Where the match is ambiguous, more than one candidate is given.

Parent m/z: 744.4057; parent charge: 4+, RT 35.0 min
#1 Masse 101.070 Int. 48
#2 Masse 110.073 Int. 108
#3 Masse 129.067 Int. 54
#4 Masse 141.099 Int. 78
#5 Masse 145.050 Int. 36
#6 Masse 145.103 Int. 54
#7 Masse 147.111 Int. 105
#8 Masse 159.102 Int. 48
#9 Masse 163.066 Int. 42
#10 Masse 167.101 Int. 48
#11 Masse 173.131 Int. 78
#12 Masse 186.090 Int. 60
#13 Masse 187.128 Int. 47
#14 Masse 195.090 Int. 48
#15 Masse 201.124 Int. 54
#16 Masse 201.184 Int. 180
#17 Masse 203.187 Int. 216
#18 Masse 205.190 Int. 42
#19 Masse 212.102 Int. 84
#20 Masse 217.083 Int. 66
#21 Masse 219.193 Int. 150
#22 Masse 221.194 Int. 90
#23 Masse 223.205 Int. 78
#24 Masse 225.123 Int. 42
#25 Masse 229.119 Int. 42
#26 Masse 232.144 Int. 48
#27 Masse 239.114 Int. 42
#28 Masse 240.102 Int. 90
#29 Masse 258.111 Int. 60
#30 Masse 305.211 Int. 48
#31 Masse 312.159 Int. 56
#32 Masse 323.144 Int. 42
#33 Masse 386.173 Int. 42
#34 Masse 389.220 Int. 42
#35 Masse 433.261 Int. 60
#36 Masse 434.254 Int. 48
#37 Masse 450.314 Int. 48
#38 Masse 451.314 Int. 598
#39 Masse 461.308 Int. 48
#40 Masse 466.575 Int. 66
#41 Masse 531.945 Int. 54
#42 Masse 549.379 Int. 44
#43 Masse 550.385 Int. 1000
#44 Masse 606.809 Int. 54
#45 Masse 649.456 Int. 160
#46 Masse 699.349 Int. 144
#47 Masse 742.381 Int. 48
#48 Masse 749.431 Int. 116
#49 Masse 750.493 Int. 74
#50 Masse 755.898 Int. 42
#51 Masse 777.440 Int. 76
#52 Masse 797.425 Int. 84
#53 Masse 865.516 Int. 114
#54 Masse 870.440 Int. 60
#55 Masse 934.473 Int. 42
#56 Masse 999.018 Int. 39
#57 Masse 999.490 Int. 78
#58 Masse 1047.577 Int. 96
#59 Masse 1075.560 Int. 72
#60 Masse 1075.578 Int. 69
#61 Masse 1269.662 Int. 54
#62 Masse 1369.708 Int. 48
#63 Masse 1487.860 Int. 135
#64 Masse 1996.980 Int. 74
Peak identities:
  101.07 imm Q
  110.07 imm H
  229.12 LD internal
  305.21 intact tag
  323.14 GQH internal
  433.26 y5++
  451.31 y1+
  461.31 b1+
  466.58 b11+++
  550.39 y2+
  606.81 b9++
  649.46 y3+
  699.35 b11++
  742.38 b18+++
  750.49 y4+
  755.90 b12++
  797.43 b13-H2O++
  865.52 y5+
  870.44 b14++
  934.47 b15++
  999.02 b16++
  1075.56 b8+
  1269.66 b10+
  1996.98 b16+
Putative peptide: (+304.21)-RGAGM(+15.99)PGQHGQITQQELDTVVK(+304.21)
Probability: 0.70
Other candidates: (+304.21)-RGAGMP(+15.99)GQHGQITQQELDTVVK(+304.21), 0.30
Organism: Homo sapiens

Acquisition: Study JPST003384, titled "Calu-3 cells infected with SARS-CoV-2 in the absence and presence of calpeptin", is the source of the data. Derived from Homo sapiens. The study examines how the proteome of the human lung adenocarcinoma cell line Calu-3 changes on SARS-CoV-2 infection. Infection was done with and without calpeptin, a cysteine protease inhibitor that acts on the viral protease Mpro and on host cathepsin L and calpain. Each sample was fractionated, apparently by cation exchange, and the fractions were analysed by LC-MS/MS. Conditions of this sample: strain: Calu-3; material: cells. Proteins were subjected to digestion with trypsin. The mass spectrometer was TripleTOF 5600.